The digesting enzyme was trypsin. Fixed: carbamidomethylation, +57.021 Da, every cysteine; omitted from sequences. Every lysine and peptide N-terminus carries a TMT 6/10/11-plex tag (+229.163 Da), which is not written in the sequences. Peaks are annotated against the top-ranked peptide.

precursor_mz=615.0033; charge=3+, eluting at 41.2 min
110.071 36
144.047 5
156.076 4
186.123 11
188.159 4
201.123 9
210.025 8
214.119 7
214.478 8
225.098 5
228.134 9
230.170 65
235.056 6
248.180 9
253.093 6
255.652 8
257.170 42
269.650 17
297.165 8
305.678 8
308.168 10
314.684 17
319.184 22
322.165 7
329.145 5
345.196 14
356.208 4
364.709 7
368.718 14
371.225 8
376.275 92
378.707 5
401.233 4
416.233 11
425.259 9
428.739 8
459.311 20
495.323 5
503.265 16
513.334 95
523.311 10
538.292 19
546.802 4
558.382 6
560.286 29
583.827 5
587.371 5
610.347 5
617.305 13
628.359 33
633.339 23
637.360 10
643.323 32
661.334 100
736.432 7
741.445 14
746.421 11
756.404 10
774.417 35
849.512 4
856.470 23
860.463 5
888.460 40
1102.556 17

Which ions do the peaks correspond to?
376.275 y1 | 513.334 y2 | 257.170 y2^2 | 628.359 y3 | 314.684 y3^2 | 741.445 y4 | 371.225 y4^2 | 856.470 y5 | 428.739 y5^2 | 345.196 b1 | 416.233 b2 | 503.265 b3 | 560.286 b4 | 661.334 b5 | 774.417 b6 | 888.460 b7 | 1102.556 b9 | 495.323 y2-H2O | 610.347 y3-H2O | 305.678 y3-H2O^2 | 643.323 b5-H2O | 756.404 b6-H2O | 633.339 a5 | 746.421 a6 | 860.463 a7 | 186.123 internal NV-CO | 214.119 internal NV | 225.098 internal DH-CO | 228.134 internal IN | 253.093 internal DH | 329.145 internal NVD | 110.071 imm(H) | 230.170 intact tag

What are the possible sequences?
DASGTINVDIDHK
Estimated probability: 99%
Could also be: nothing close